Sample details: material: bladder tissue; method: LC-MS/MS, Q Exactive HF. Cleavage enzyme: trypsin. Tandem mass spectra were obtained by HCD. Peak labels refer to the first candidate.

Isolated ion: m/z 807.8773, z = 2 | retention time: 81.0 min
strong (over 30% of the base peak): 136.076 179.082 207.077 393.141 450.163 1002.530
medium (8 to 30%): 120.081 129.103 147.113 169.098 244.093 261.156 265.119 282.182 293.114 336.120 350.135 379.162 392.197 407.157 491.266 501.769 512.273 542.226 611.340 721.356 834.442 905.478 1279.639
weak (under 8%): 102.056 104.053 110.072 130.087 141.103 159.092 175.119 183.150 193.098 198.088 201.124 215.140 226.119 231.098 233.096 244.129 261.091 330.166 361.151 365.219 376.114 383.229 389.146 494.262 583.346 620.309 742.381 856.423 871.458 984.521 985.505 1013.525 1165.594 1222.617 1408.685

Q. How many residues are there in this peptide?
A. 14 amino acid residues.

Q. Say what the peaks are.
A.
147.113,y1
261.156,y2
392.197,y3
491.266,y4
620.309,y5
721.356,y6
834.442,y7
905.478,y8
1002.530,y9
501.769,y9^2+
1165.594,y10
1222.617,y11
1279.639,y12
1408.685,y13
207.077,b1
336.120,b2
393.141,b3
450.163,b4
129.103,y1-H2O
130.087,y1-NH3
244.129,y2-NH3
984.521,y9-H2O
985.505,y9-NH3
179.082,a1
141.103,PA-CO internal
169.098,PA internal
215.140,LT internal
231.098,TE internal
244.093,EGG internal
282.182,PAL internal
330.166,TEV internal
383.229,PALT internal
407.157,EGGY internal
512.273,PALTE internal
611.340,PALTEV internal
102.056,E immonium
104.053,M immonium
136.076,Y immonium

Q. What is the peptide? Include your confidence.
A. [Carbamyl]-YEGGYPALTEVMNK (0.99)

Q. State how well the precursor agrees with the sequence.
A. Calculated m/z: 807.8771; error: +0.3 ppm.

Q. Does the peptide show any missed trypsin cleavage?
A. Missed cleavages: none.

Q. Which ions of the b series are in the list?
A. b1, b2, b3 and b4.